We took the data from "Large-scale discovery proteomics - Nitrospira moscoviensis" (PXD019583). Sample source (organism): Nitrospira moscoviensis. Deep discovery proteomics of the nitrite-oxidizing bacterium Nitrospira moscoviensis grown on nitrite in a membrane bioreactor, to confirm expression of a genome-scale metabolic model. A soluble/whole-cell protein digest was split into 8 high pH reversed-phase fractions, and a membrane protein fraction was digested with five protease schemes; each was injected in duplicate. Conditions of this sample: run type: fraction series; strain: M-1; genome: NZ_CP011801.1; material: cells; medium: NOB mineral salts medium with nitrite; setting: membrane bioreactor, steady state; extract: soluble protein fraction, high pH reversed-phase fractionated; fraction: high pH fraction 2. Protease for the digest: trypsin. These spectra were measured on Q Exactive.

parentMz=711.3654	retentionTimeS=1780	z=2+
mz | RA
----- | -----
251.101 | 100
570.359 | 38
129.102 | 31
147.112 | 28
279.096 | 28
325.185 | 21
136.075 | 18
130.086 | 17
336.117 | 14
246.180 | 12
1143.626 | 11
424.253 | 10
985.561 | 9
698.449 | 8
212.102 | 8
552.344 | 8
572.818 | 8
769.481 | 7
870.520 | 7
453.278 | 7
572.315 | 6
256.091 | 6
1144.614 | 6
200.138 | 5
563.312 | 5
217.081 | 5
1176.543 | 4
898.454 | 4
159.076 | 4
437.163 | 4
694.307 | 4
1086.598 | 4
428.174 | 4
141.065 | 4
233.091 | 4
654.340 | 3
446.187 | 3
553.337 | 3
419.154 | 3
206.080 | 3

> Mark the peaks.
129.102 -> y1-18, 130.086 -> y1-17, 136.075 -> imm(Y), 141.065 -> int(GT-18), 147.112 -> y1, 159.076 -> int(GT), 200.138 -> int(AK), 212.102 -> int(PN), 217.081 -> int(TD), 246.180 -> y2, 251.101 -> a2, 279.096 -> b2, 325.185 -> int(PNL), 336.117 -> b3, 419.154 -> b4-18, 424.253 -> int(PNLV), 437.163 -> b4, 453.278 -> int(KPNL), 553.337 -> y5-17, 563.312 -> y11-18^2, 570.359 -> y5, 572.315 -> y11^2, 572.818 -> y11^2+i, 698.449 -> y6, 769.481 -> y7, 870.520 -> y8, 985.561 -> y9, 1086.598 -> y10, 1143.626 -> y11, 1176.543 -> b11

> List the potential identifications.
DYGTDTAKPNLVK, probability 99%